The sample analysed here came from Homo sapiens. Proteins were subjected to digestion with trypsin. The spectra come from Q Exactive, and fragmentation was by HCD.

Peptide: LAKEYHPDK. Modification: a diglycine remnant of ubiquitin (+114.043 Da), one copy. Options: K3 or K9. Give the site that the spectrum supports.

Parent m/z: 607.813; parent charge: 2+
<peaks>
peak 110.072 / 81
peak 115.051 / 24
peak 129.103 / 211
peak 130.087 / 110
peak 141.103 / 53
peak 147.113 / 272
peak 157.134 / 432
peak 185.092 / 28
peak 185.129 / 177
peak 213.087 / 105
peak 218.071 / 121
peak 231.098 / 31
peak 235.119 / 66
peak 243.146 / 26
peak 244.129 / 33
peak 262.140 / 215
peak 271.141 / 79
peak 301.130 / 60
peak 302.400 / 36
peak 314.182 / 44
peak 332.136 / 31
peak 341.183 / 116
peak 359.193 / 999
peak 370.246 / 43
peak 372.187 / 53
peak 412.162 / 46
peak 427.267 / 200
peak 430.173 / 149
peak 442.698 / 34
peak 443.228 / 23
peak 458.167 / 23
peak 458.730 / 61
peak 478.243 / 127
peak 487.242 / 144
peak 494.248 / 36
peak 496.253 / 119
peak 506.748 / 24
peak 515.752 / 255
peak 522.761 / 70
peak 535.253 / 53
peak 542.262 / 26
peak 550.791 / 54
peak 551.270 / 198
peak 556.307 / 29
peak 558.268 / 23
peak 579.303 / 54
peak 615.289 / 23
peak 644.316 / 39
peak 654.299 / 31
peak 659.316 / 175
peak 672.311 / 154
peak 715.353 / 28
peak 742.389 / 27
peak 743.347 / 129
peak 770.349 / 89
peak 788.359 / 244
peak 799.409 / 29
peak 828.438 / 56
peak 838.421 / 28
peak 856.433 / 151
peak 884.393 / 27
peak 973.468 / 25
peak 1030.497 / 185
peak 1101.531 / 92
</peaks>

The position is K3, as in LAK[GG]EYHPDK. For y1 at 147.113, y3 at 359.193 and y6 at 788.359, K3 gives a match and placement on K9 gives none.

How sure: secure, 99%
Explained peaks:
ion	m/z
immonium H	110.072
y1-H2O	129.103
y1-NH3	130.087
y1	147.113
a2	157.134
PD-CO internal	185.092
b2	185.129
PD internal	213.087
HP internal	235.119
y2-H2O	244.129
y2	262.140
YH internal	301.130
AK[GG] internal	314.182
y3-H2O	341.183
y3	359.193
K[GG]E internal	372.187
EYH-H2O internal	412.162
b3	427.267
EYH internal	430.173
AK[GG]E internal	443.228
y4-H2O	478.243
y4	496.253
y7-H2O^2	506.748
y7^2	515.752
K[GG]EY internal	535.253
y8-H2O^2	542.262
y8^2	551.270
b4	556.307
y5	659.316
K[GG]EYH internal	672.311
y6-H2O	770.349
y6	788.359
a6	828.438
b6-H2O	838.421
b6	856.433
y7	1030.497
y8	1101.531